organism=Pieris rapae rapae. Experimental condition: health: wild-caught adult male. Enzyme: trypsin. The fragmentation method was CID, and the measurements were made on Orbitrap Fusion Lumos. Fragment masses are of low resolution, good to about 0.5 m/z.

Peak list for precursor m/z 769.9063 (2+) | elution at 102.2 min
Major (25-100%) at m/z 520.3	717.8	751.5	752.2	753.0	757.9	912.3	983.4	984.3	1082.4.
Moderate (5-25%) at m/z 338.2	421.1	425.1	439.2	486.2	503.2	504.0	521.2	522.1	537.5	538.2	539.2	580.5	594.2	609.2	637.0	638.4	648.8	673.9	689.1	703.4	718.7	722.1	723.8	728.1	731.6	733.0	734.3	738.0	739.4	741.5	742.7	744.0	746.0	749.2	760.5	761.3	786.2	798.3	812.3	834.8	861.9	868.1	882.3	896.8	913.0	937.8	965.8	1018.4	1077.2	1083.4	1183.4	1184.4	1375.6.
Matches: {"ELLTVANFEDFLK": "99%"}
Modified residues: none | Elemental formula: C72H111N15O22 | Theoretical neutral mass: 1537.8028 Da | Error: -3.1 ppm | Share of listed intensity explained: 32% | Bond coverage: 7 of 12 | Order not fixed by the main ion series: E1-L2, F8-E9, D10-K13
Assignments: b3-H2O = 338.2; b4-H2O = 439.2; y4 = 522.1; b5-H2O = 538.2; b6-H2O = 609.2; y11²⁺ = 648.8; y6 = 798.3; y7 = 912.3; y8 = 983.4; y8+i = 984.3; y9 = 1082.4; y9+i = 1083.4; y10 = 1183.4; b12-NH3 = 1375.6